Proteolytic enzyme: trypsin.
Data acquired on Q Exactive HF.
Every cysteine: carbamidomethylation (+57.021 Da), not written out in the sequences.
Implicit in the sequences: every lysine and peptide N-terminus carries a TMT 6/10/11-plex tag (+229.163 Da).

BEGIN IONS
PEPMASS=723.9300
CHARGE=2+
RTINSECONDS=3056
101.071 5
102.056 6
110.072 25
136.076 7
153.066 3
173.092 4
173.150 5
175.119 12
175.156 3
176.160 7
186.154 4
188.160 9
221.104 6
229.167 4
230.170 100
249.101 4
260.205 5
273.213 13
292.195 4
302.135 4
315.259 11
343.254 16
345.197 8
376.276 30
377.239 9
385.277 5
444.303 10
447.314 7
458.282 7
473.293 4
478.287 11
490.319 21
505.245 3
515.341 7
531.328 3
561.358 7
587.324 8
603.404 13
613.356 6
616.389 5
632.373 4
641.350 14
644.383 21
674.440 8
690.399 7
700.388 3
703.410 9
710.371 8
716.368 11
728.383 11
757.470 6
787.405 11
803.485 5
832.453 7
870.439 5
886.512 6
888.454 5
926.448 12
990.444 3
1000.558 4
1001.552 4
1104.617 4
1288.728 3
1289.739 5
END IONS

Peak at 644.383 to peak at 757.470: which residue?
The difference is 113.087, which corresponds to leucine or isoleucine (L/I), residue mass 113.084.

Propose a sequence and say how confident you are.
LTAEIENAK
Estimated probability: 0.90

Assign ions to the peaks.
102.056 [imm(E)] | 230.170 [cleaved tag] | 302.135 [TAE internal] | 315.259 [a1+] | 343.254 [b1+] | 376.276 [y1+] | 444.303 [b2+] | 447.314 [y2+] | 515.341 [b3+] | 561.358 [y3+] | 616.389 [a4+] | 644.383 [b4+] | 690.399 [y4+] | 757.470 [b5+] | 803.485 [y5+] | 886.512 [b6+] | 1000.558 [b7+] | 1104.617 [y8+]

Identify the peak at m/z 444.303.
m/z 444.303 is labelled b2+, which refers to the first 2 residues (LT), charge 1+.

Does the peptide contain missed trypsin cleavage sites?
No site was missed.